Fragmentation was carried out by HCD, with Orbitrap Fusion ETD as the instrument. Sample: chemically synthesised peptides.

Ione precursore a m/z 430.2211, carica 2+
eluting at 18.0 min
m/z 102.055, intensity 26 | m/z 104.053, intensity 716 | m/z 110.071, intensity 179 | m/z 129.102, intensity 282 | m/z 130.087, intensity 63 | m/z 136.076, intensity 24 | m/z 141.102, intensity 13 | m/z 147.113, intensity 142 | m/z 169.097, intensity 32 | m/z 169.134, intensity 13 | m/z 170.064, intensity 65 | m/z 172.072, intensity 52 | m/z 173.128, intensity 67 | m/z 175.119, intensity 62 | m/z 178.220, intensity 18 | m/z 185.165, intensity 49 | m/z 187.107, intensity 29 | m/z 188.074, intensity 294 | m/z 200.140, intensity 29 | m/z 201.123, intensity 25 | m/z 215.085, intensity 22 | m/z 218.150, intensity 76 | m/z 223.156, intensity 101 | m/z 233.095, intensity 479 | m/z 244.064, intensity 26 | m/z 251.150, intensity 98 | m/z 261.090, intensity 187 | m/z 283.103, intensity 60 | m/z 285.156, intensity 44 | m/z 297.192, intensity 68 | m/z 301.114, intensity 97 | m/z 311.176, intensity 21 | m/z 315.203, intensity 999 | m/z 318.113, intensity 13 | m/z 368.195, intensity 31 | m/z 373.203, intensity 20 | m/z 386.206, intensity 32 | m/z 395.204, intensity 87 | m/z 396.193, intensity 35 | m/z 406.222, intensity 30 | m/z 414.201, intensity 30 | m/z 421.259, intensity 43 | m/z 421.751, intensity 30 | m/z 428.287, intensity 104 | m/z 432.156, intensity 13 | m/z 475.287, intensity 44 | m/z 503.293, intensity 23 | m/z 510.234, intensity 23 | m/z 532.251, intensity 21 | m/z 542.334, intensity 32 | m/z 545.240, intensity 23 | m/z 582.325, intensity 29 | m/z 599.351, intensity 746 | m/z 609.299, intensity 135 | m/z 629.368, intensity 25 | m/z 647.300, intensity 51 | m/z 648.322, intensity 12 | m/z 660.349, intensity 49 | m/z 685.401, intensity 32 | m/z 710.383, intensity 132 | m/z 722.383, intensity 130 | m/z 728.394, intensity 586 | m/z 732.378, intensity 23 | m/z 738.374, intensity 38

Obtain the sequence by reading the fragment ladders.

The precursor sits at m/z 430.2211 with charge 2+, so the neutral mass is 858.428 Da.

Start at 19.018 (water plus a proton) and follow the y series from the C-terminus:
y1 147.113: +128.095 = K
y2 218.150: +71.037 = A
y3 315.203: +97.053 = P
y4 428.287: +113.084 = L/I
y5 542.334: +114.047 = N
y6 599.351: +57.017 = G
y7 728.394: +129.043 = E
Whole peptide (MH+) minus the last y ion: 131.04 = M

b series (read from the N-terminus; start 1.007, a proton):
b2 261.090: +260.083 = a gap (could be E + M, in either order)
b3 318.113: +57.023 = G
b4 432.156: +114.043 = N
b5 545.240: +113.084 = L/I
The gap from the last b ion to the whole peptide (MH+, less water) is 296.18, which corresponds to unidentified residues

Assigned peptide MEGNLPAK, theoretical mass 858.427 Da. Telling L from I takes more than these masses.

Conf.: 99%
Assigned peaks:
y1 +K: 147.113
y2 +A: 218.150
y3 +P: 315.203
y4 +L: 428.287
y5 +N: 542.334
y6 +G: 599.351
y7 +E: 728.394
b2 +ME: 261.090
b3 +G: 318.113
b4 +N: 432.156
b5 +L: 545.240
y1-H2O: 129.102
y1-NH3: 130.087
y2-H2O: 200.140
y2-NH3: 201.123
y3-H2O: 297.192
y6-NH3: 582.325
y7-H2O: 710.383
a2: 233.095
PA-CO internal: 141.102
PA internal: 169.097
GN internal: 172.072
EGN-H2O internal: 283.103
GNL internal: 285.156
EGN internal: 301.114
EGNL internal: 414.201
immonium E: 102.055
immonium M: 104.053